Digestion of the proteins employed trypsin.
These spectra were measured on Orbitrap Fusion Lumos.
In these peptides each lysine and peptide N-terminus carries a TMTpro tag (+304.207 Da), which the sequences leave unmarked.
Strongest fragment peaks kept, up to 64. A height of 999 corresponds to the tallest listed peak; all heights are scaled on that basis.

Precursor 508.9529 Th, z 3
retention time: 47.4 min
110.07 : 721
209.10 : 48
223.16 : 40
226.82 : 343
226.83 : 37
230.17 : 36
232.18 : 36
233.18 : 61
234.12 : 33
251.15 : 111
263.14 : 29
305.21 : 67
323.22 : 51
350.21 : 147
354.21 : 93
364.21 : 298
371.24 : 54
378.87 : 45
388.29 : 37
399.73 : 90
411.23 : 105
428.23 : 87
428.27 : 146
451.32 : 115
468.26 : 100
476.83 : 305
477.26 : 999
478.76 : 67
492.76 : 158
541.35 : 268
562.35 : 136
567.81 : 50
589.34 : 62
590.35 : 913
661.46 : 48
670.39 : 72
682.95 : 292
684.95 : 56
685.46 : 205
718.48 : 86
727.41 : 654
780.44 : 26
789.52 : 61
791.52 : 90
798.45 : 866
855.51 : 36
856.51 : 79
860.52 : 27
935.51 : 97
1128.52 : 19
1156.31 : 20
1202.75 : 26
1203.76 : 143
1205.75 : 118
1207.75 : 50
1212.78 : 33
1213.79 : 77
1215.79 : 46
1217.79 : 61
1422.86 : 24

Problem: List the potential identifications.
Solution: GDLHAGEIGPVR, 0.99

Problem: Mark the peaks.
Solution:
- 110.07: H immonium
- 209.10: int HA
- 223.16: int LH-CO
- 251.15: int LH
- 305.21: cleaved tag
- 354.21: y3-NH3
- 364.21: b4++
- 371.24: y3
- 399.73: b5++
- 411.23: y4-NH3
- 428.27: y4
- 468.26: y9++
- 477.26: b2
- 492.76: b7++
- 541.35: y5
- 562.35: a3
- 590.35: b3
- 670.39: y6
- 727.41: b4
- 780.44: b5-H2O
- 798.45: b5
- 935.51: y9

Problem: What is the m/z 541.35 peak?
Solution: m/z 541.35 corresponds to y5, i.e. the last 5 residues (IGPVR), charge 1+.

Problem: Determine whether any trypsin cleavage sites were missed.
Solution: The peptide contains none.

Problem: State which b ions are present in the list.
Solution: b2, b3, b4, b5 and b7.

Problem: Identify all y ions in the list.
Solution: y3, y4, y5, y6 and y9.